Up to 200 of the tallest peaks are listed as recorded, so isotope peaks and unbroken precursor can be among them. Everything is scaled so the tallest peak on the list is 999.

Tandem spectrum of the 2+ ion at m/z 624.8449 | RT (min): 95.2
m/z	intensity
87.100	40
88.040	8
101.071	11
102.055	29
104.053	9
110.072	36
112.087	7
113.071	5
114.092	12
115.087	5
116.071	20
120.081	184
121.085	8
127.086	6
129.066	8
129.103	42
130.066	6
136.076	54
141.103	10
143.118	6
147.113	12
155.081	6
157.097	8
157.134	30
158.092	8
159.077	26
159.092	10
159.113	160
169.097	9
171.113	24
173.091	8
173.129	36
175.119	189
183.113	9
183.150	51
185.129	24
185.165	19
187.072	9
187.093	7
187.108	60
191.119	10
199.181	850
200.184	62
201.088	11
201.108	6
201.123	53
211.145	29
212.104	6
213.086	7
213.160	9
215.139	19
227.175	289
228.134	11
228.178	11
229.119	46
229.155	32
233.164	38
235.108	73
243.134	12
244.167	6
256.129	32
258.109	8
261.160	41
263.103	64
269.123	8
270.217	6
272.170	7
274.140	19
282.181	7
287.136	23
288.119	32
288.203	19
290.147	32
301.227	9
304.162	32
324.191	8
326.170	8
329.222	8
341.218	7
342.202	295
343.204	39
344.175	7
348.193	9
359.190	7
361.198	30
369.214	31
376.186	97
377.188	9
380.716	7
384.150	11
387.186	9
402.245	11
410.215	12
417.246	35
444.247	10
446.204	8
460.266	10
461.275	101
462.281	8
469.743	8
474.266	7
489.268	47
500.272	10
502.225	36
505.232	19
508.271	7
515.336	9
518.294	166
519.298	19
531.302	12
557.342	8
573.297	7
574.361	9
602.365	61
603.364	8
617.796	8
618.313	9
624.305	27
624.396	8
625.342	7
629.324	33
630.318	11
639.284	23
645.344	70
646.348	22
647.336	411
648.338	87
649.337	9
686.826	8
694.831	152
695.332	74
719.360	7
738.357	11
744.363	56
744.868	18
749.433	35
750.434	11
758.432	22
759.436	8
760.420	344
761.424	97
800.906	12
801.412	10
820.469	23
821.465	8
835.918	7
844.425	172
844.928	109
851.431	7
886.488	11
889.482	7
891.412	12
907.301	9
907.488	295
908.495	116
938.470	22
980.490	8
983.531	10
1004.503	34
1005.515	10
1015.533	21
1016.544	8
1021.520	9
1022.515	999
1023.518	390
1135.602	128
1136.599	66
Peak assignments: y1 175.119, y2 304.162, y3 417.246, y4 518.294, y5 647.336, y6 760.420, y6++ 380.716, y7 907.488, y8 1022.515, y9 1135.602, b2 227.175, b3 342.202, b4 489.268, y1-NH3 158.092, y2-NH3 287.136, y5-H2O 629.324, y7-H2O 889.482, y8-H2O 1004.503, b3-H2O 324.191, a2 199.181, a4 461.275, LD-CO internal 201.123, TI internal 215.139, LD internal 229.119, FI-CO internal 233.164, DF-CO internal 235.108, IE internal 243.134, FI internal 261.160, DF internal 263.103, LDF internal 376.186, DFIE internal 505.232, imm(D) 88.040, imm(E) 102.055, imm(R-NH3) 112.087, imm(F) 120.081, imm(F) 13C 121.085, a2 13C 200.184, b2 13C 228.178, b3 13C 343.204, LDF internal 13C 377.188, a4 13C 462.281, y4 13C 519.298, y5 13C 648.338, y5 13C2 649.337, y6 13C 761.424, y7 13C 908.495, y8-H2O 13C 1005.515, y8 13C 1023.518, y9 13C 1136.599
Peptide: LLDFIETIER, 99%
Modified residues: none
Elemental formula: C57H93N13O18
Calculated mass: 1247.6762 Da
Intensity explained: 70%
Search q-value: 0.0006
Neutral mass: 1247.675 Da
Residues the ladder does not order: none

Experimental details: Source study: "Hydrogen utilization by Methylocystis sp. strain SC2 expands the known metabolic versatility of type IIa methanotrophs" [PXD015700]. Sample species: Methylocystis hydrogenophila. Sample conditions: strain: SC2; material: cells. enzyme=trypsin. For these measurements the instrument was Q Exactive.